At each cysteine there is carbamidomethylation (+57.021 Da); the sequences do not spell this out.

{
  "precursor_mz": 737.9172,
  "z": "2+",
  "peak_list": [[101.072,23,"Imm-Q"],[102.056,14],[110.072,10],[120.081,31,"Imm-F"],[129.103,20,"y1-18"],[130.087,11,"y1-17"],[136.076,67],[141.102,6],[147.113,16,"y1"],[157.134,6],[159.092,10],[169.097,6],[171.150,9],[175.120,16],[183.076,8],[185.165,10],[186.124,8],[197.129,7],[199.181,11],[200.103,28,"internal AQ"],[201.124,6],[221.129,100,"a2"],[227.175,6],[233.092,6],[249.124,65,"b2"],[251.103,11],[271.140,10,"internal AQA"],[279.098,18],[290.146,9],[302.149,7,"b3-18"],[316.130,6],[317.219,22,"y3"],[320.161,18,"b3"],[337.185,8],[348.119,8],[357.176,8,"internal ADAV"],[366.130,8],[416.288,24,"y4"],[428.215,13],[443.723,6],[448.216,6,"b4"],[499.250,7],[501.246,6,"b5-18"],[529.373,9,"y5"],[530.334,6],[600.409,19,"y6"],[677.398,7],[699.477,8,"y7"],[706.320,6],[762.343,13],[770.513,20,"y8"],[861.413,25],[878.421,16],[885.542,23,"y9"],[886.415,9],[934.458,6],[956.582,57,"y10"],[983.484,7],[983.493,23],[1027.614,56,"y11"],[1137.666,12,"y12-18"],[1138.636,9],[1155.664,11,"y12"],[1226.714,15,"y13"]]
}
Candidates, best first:
- TFAQAADAVAIVGIK, very strong, 99%
Modified residues: none
Mass error: +0.5 ppm
Intensity explained: 59%
Protein match: Trafficking protein particle complex subunit (Tb08.5H5.860, Q57UH5)
Residues: 81-95

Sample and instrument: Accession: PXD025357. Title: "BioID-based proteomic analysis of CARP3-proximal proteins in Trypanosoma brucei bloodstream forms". Source organism: Trypanosoma brucei. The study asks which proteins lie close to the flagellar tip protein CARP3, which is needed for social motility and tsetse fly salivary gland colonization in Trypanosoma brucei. Sample conditions: material: cells; time: bloodstream form. Peptides were generated by digestion with trypsin. Instrument = Q Exactive. Where isotope peaks gave a fragment's charge, it was converted to its singly charged m/z.